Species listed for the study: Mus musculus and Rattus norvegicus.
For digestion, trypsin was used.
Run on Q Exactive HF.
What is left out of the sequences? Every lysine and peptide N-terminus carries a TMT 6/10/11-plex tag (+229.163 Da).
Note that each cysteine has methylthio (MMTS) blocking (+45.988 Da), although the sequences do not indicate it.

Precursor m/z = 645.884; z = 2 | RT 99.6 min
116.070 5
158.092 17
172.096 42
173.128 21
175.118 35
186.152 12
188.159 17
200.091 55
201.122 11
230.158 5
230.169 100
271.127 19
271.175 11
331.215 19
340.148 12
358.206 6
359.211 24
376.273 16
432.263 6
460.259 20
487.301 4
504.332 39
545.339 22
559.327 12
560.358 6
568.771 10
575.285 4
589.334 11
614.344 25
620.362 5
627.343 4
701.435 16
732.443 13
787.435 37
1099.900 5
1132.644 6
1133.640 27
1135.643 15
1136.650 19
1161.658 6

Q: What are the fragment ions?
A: 230.169 (intact tag), 331.215 (a1), 359.211 (b1), 376.273 (y1), 432.263 (a2), 460.259 (b2), 487.301 (y2-NH3), 504.332 (y2), 559.327 (b3), 732.443 (y4), 787.435 (b5)

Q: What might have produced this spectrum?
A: {"ETVLDQK": "95%"}

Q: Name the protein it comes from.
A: Microtubule-associated protein 1A (Map1a, P34926, Rattus norvegicus), residues 1561 to 1567; it is shared, with other genes numbering 1.